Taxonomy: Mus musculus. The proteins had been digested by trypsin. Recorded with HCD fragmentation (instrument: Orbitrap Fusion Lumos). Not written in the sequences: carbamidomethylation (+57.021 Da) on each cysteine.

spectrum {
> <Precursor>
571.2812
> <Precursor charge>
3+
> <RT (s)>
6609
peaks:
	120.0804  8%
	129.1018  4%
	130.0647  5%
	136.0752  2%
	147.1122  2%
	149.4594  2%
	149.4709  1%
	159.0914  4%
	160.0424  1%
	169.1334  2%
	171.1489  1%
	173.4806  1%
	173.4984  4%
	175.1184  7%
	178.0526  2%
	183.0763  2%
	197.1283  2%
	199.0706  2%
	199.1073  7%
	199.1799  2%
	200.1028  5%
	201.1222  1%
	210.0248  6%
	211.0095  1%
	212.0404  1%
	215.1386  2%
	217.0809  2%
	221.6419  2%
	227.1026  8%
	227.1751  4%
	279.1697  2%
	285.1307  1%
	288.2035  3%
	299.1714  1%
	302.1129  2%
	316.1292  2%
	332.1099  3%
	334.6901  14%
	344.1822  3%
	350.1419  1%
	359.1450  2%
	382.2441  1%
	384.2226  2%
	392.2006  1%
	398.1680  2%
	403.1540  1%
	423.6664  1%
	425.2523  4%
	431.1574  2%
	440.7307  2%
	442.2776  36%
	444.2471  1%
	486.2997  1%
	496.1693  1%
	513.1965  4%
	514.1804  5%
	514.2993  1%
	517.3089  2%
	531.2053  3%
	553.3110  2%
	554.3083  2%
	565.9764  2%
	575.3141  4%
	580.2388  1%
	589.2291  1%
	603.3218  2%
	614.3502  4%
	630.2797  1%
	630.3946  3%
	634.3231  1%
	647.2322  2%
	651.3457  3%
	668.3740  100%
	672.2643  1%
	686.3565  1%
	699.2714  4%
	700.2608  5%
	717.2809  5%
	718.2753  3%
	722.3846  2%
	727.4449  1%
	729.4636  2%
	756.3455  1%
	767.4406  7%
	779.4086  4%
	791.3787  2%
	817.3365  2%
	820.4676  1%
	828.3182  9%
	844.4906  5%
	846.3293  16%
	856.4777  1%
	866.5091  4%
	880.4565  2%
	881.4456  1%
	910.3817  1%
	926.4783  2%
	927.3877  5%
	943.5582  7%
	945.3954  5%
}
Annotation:
immonium W 159.09
int VP-CO 169.13
y1 175.12
b2-NH3 183.08
int VP 197.13
int SE-H2O 199.07
int PE-CO 199.11
b2 200.10
int SE 217.08
y4²⁺ 221.64
int PE 227.10
int DW 302.11
int WE 316.13
int SED 332.11
y6²⁺ 334.69
y7²⁺ 384.22
b4-H2O 398.17
y4-NH3 425.25
int EDW 431.16
y4 442.28
b5-H2O 513.20
b5-NH3 514.18
b5 531.21
y5-H2O 553.31
y6-NH3 651.35
y6 668.37
b6-H2O 699.27
b6-NH3 700.26
b6 717.28
y7 767.44
b7-H2O 828.32
b7 846.33
y8 866.51
b8-H2O 927.39
b8 945.40
Proposed sequence: QASEDWEVVPEPVAR
How sure: 0.99
Mods: none | Calculated monoisotopic mass: 1710.8213 Da | Measured neutral mass: 1710.822 Da | Order taken from the database: Q1-A2, S3-D5, P10-E11, P12-A14
Apparently also in the isolation window: AQVDVLSAALR/2 at m/z 571.83, with y2 288.20, b3 299.17, y5 517.31, y6 630.39, y7 729.46, y8 844.49, y9 943.56